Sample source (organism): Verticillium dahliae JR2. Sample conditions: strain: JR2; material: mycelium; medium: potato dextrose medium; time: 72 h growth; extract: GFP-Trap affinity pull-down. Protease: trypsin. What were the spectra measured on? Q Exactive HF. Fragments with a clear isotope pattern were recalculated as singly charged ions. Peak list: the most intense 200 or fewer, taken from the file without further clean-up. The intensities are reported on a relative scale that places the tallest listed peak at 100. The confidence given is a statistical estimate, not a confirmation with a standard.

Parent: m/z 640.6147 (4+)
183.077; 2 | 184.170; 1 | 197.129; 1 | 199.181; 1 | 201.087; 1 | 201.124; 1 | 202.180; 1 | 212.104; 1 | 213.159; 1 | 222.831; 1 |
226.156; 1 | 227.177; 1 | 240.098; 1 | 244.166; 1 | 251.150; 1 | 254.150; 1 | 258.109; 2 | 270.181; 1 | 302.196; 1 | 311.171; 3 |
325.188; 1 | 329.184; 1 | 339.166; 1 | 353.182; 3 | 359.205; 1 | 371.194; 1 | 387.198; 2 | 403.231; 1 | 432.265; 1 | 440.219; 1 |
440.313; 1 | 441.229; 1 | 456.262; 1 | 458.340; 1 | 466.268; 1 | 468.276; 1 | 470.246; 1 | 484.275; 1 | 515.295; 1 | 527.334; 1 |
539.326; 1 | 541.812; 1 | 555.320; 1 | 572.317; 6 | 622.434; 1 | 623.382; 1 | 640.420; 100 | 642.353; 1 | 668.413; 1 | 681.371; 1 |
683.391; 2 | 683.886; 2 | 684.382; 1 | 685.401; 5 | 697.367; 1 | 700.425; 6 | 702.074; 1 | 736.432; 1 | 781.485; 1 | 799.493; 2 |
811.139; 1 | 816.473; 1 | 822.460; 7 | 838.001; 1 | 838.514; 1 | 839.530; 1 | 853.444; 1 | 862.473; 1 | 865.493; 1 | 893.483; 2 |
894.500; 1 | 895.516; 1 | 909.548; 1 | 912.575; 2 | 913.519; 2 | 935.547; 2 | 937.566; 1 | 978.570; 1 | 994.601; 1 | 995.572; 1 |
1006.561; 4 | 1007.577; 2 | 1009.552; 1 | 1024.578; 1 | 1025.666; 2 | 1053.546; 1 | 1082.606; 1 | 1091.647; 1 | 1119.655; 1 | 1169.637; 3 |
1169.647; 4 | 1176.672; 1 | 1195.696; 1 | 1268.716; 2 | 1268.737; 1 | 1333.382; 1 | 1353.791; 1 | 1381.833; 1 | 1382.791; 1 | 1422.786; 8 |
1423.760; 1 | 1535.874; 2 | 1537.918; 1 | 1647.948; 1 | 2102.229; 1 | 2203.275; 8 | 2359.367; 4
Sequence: EAGVTTRPVLLGPVSFLHLGKPDR
Confidence: confident, 99%
Mods: none
Chemical formula: C116H191N33O32
Calculated mass: 2558.4333 Da
Precursor mass error: -1.4 ppm
Intensity explained: 32%
Bond coverage: 16 of 23
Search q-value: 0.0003
Taxon: Verticillium dahliae
Order taken from the database: E1-A2, T6-L10, P22-R24
Interpreted peaks: 183.077 b2-H2O | 197.129 int. PV | 199.181 int. LL-CO | 201.087 b2 | 201.124 int. VT | 213.159 int. VL | 226.156 int. KP | 227.177 int. LL | 240.098 b3-H2O | 251.150 int. LH | 254.150 int. GPV | 258.109 b3 | 329.184 int. AGVT | 339.166 b4-H2O | 359.205 int. TTR | 387.198 y3 | 440.219 b5-H2O | 468.276 y8^2+ | 515.295 y4 | 541.812 y9^2+ | 572.317 y5 | 681.371 int. PVSFLH | 683.391 y12^2+ | 685.401 y6 | 697.367 b7-H2O | 816.473 y15-NH3^2+ | 822.460 y7 | 893.483 b9-H2O | 935.547 y8 | 1024.578 b10 | 1082.606 y9 | 1119.655 b11-H2O | 1169.647 y10 | 1176.672 b12-H2O | 1268.716 y11 | 1422.786 y13 | 1535.874 y14 | 2102.229 y19 | 2203.275 y20 | 2359.367 y22